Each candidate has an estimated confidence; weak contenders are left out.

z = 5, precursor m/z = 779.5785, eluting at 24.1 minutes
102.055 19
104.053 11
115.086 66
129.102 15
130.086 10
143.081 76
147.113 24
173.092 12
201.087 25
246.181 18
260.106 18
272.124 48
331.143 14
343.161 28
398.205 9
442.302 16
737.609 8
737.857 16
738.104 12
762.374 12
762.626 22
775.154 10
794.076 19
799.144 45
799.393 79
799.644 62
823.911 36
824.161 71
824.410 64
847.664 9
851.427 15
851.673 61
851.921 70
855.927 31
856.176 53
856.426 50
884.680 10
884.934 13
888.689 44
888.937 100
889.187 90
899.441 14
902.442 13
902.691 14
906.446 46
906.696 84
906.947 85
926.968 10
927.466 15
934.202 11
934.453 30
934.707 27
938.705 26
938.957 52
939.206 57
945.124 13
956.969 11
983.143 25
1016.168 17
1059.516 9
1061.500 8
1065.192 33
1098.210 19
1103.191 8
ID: AAEAMQVFVNHNSDQGPNGHGYRREESVEIEPVVK 90%
Modifications: none
Molecular formula: C166H257N51O56S
Monoisotopic mass: 3892.8551 Da
Precursor error: +0.3 ppm
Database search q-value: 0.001
Residues whose order the peaks leave open: M5-Q6, N12-D14, Q15-E31, P32-V33
Annotated peaks:
ion	m/z
imm. E	102.055
imm. M	104.053
a2	115.086
y1-18	129.102
y1-17	130.086
b2	143.081
y1	147.113
y2	246.181
b3	272.124
internal-AMQ	331.143
b4	343.161
y4	442.302
y21^3	794.076
y24^3	899.441
y25^3	945.124
y26^3	983.143
y27^3	1016.168
b10	1061.500
y28^3	1065.192
y29^3	1098.210

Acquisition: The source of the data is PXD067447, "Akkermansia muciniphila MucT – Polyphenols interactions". Organism of origin: Akkermansia muciniphila ATCC BAA-835. Proteolysis was carried out with trypsin. Note that the data were acquired on Orbitrap Exploris 480 with HCD fragmentation.